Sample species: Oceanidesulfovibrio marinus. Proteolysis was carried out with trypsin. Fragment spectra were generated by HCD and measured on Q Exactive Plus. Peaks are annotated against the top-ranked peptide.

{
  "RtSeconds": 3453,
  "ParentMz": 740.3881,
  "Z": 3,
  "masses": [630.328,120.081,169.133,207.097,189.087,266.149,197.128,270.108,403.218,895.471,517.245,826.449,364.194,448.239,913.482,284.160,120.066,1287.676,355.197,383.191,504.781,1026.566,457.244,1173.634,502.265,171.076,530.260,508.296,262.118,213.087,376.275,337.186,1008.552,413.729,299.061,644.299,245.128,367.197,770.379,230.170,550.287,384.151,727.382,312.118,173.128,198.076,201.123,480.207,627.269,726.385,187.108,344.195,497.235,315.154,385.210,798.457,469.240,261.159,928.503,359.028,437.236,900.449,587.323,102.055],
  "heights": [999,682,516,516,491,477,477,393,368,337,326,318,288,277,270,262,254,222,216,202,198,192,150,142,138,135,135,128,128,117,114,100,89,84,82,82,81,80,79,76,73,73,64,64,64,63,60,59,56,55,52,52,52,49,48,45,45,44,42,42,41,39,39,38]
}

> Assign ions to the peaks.
- y1+, 120.066
- y2+, 207.097
- y4+, 403.218
- y5+, 550.287
- b3+, 517.245
- b4+, 630.328
- b5+, 727.382
- b6+, 826.449
- b7+, 913.482
- b8+, 1026.566
- b9+, 1173.634
- b10+, 1287.676
- y1-H2O+, 102.055
- y2-H2O+, 189.087
- y4-H2O+, 385.210
- b7-H2O+, 895.471
- b8-H2O+, 1008.552
- a6+, 798.457
- int PV-CO, 169.133
- int SL-CO, 173.128
- int VS, 187.108
- int PV, 197.128
- int SL, 201.123
- int PD, 213.087
- int FP, 245.128
- int LF, 261.159
- int FN, 262.118
- int PVS-H2O, 266.149
- int PDG, 270.108
- int PVS, 284.160
- int FPV, 344.195
- int PDGL, 383.191
- int NPDG, 384.151
- int PDGLF, 530.260
- imm. F, 120.081
- whole tag, 230.170

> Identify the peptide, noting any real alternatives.
* (+229.16)-GDDLPVSLFNPDGLFPVST	99%